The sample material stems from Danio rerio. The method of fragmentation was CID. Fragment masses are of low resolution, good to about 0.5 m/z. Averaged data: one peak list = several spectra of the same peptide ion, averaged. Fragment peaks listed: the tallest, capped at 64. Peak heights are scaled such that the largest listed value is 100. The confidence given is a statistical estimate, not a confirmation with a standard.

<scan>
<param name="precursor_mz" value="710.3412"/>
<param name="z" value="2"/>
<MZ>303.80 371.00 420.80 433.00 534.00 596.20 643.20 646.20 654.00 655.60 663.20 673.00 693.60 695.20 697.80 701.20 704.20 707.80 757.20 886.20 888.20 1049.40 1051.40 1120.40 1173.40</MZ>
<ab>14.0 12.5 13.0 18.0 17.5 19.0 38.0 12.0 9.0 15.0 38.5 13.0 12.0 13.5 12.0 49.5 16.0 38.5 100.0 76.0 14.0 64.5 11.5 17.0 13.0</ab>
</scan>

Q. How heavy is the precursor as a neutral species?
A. Result 1418.668 Da; calc: (m/z − 1.00728) × 2.

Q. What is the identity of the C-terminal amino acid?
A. Arginine, i.e. R.

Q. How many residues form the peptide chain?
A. Peptide length = 12 residues.

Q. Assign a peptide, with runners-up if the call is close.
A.
1. IDAAYENPLEER (99%)

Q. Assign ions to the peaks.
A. 303.80 is y2+ | 371.00 is b4+ | 433.00 is y3+ | 534.00 is b5+ | 596.20 is y10++ | 643.20 is y5+ | 663.20 is b6+ | 701.20 is prec-H2O++ | 757.20 is y6+ | 886.20 is y7+ | 1049.40 is y8+ | 1120.40 is y9+ | 1173.40 is y10-H2O+

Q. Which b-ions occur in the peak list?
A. b4, b5 and b6.

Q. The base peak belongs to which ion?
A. The ion y6+ accounts for m/z 757.20: the last 6 residues (NPLEER), charge 1+.